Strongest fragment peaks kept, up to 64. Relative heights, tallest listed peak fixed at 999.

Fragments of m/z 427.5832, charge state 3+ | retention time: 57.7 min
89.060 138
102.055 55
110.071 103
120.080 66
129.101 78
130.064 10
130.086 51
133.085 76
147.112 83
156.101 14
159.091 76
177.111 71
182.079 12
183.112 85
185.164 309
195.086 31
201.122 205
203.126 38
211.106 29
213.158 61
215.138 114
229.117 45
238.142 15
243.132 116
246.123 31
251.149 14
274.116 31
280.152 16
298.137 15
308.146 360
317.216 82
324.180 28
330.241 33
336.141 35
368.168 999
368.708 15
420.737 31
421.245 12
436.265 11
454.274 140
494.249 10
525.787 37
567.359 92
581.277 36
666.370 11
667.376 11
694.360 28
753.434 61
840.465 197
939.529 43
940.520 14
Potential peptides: {"VLEVSWLHGLK": "99%"}
Theoretical neutral mass: 1279.7289 Da | Neutral mass: 1279.728 Da | Stretches of unproven order: V1-L2, G9-L10
Interpreted peaks: 102.055 (E immonium); 110.071 (H immonium); 129.101 (y1-H2O); 130.086 (y1-NH3); 147.112 (y1); 159.091 (W immonium); 185.164 (a2); 213.158 (b2); 317.216 (y3); 368.708 (y6-NH3++); 420.737 (y7++); 436.265 (y4-H2O); 454.274 (y4); 494.249 (int(WLHG)); 525.787 (y9-H2O++); 567.359 (y5); 753.434 (y6); 840.465 (y7); 939.529 (y8)

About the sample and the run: The sample was sourced from Homo sapiens. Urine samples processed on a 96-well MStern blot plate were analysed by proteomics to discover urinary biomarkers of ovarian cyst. Recorded for this sample: material: urine; method: MStern blot, Q Exactive, 75 min gradient, DDA. Fragmentation was carried out by HCD.